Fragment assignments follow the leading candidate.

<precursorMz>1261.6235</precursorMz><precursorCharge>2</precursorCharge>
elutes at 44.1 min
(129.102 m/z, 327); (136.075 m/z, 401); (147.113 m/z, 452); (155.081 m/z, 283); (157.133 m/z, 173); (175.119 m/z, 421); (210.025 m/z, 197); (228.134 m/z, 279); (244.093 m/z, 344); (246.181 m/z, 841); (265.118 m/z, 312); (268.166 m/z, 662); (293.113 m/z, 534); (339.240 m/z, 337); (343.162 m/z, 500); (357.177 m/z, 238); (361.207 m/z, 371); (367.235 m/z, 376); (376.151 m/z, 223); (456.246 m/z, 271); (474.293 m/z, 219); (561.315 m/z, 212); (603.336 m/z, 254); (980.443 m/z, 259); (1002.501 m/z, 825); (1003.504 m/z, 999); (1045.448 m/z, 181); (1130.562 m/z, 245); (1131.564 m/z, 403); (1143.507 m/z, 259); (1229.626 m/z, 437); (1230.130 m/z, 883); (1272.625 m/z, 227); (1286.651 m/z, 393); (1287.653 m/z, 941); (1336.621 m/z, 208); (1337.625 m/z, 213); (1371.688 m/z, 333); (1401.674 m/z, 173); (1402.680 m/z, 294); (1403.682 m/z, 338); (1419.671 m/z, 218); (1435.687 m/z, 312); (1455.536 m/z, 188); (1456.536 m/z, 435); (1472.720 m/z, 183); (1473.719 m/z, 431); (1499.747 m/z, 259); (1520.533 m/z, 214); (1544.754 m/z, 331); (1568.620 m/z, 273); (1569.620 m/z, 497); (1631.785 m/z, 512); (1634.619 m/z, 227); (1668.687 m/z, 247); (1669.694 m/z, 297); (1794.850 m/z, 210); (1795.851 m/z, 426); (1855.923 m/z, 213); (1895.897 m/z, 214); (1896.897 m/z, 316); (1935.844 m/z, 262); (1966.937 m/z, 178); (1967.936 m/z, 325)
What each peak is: y1 147.113 | y2 246.181 | y3 361.207 | y4 474.293 | y5 603.336 | b11 1336.621 | b12 1435.687 | y1-H2O 129.102 | b3-CH4SO 268.166 | b11-CH4SO 1272.625 | b12-CH4SO 1371.688 | b13-CH4SO 1499.747 | b16-CH4SO 1855.923 | a2 157.133 | precursor-CH4SO^2 1229.626 | precursor-CH4SO^2 isotope 1230.130 | b11 isotope 1337.625
Candidates:
1. AIM[Oxidation]NTEDRELFVQQLDEIDVK: 90%
Mods: oxidation on M3
Precursor error: -1.8 ppm
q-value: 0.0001
Order taken from the database: A1-F11, Q13-D16

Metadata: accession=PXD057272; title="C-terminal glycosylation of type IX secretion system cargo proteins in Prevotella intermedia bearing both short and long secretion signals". organism=Prevotella intermedia ATCC 25611 = DSM 20706. Recorded for this sample: strain: ATCC 25611; medium: brain-heart infusion and tryptic soy broth with hemin, vitamin K and cysteine; time: 24 h growth. The digesting enzyme was trypsin. Spectrometer: Orbitrap Fusion Lumos.